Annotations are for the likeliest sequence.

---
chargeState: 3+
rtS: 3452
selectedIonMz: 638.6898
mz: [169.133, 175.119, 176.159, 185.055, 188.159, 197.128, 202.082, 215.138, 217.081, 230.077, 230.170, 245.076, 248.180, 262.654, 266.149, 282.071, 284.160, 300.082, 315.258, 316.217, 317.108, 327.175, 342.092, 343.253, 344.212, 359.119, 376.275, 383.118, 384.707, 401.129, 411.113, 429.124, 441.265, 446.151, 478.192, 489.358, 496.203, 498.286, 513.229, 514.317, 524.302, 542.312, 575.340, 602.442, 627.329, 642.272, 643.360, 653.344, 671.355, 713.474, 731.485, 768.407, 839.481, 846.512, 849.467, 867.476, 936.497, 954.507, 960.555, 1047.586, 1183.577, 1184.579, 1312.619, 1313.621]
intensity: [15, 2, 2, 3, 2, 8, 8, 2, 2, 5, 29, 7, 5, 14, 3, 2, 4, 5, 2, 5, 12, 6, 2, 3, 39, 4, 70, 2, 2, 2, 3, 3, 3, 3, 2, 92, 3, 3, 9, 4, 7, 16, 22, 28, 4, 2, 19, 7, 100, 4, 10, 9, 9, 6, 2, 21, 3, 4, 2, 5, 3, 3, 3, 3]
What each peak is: y1 +K(+229.16) (376.275), y2 +I (489.358), y3 +I (602.442), y4 +E (731.485), y5 +D (846.512), y6 +N (960.555), y7 +S (1047.586), y7++ (524.302), b1 +(+229.16)-N (344.212), b2 +P (441.265), b3 +T (542.312), b4 +E (671.355), b5 +P (768.407), b6 +V (867.476), b7 +S (954.507), b9 +ND (1183.577), b10 +E (1312.619), y4-H2O (713.474), b4-H2O (653.344), b6-H2O (849.467), b7-H2O (936.497), a1 (316.217), a3 (514.317), a4 (643.360), a6 (839.481), int(PV-CO) (169.133), int(PV) (197.128), int(SN) (202.082), int(DE-CO) (217.081), int(ND) (230.077), int(DE) (245.076), int(PVS-H2O) (266.149), int(PVS) (284.160), int(SND) (317.108), int(NDE) (359.119), int(SNDE) (446.151), int(PVSND) (513.229), int(PVSNDE) (642.272), whole tag (230.170), b9 isotope (1184.579), b10 isotope (1313.621)
Candidates, best first:
1) (+229.16)-NPTEPVSNDEIIK(+229.16) (confidence 99%)
Modifications: a TMT 6/10/11-plex tag on the N-terminus and a TMT 6/10/11-plex tag on K13 | Calculated monoisotopic mass: 1913.0512 Da | Precursor mass error: -1.9 ppm | Bonds covered: 12 of 12 | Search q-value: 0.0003 | Organism: Drosophila melanogaster | Measured neutral mass: 1913.048 Da

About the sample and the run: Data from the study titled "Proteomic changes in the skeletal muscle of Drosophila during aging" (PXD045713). Derived from Drosophila melanogaster. Recorded for this sample: run type: fraction series; strain: w1118; material: thorax (skeletal muscle), male; mixed conditions: age 1 week and 8 weeks; fraction: 3. The enzyme used for digestion was trypsin. MS instrument: Orbitrap Fusion | fragmentation: HCD.